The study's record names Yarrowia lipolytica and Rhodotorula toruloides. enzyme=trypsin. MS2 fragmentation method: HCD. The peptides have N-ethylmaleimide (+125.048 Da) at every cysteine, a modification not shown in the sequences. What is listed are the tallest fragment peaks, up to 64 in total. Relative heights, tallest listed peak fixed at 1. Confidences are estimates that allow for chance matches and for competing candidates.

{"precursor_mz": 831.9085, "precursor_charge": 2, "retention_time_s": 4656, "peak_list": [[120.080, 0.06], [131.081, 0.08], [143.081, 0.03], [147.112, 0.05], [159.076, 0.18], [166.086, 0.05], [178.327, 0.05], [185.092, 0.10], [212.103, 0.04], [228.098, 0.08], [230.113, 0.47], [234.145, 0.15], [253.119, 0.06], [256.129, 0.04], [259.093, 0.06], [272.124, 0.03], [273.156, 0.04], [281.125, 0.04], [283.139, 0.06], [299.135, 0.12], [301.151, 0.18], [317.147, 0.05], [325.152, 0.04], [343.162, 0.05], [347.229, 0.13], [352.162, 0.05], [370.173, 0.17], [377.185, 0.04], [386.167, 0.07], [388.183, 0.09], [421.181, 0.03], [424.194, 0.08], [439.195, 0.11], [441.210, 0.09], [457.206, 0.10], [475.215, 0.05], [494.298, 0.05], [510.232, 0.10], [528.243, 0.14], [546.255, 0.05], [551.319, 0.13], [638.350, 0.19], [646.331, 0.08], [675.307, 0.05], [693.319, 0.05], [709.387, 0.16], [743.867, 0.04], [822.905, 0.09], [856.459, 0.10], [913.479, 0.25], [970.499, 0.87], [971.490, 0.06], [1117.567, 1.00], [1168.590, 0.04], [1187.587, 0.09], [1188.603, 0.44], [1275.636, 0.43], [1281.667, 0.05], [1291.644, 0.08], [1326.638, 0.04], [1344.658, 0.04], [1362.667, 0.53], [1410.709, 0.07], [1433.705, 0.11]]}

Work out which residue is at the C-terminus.
K = lysine.

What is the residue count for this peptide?
Length: 18 residues.

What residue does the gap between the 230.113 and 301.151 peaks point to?
The residue mass of alanine (A) is 71.037, which matches the gap of 71.038.

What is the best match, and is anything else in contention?
SAAASSAFGGFASGFLSK
Est. probability: 0.99

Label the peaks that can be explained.
F immonium (120.080), a2 (131.081), int. AA (143.081), y1 (147.112), b2 (159.076), b3-H2O (212.103), b3 (230.113), y2 (234.145), a4 (273.156), b4-H2O (283.139), b4 (301.151), int. AASS (317.147), y3 (347.229), b5-H2O (370.173), b5 (388.183), b6-H2O (457.206), b6 (475.215), y4 (494.298), b7-H2O (528.243), b7 (546.255), y5 (551.319), y6 (638.350), b8-H2O (675.307), b8 (693.319), y7 (709.387), y16-H2O++ (743.867), precursor-H2O++ (822.905), y8 (856.459), y9 (913.479), y10 (970.499), y11 (1117.567), y12 (1188.603), y13 (1275.636), y14-H2O (1344.658), y14 (1362.667), y15 (1433.705)

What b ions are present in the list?
b2, b3, b4, b5, b6, b7 and b8.

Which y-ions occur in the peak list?
y1, y2, y3, y4, y5, y6, y7, y8, y9, y10, y11, y12, y13, y14 and y15.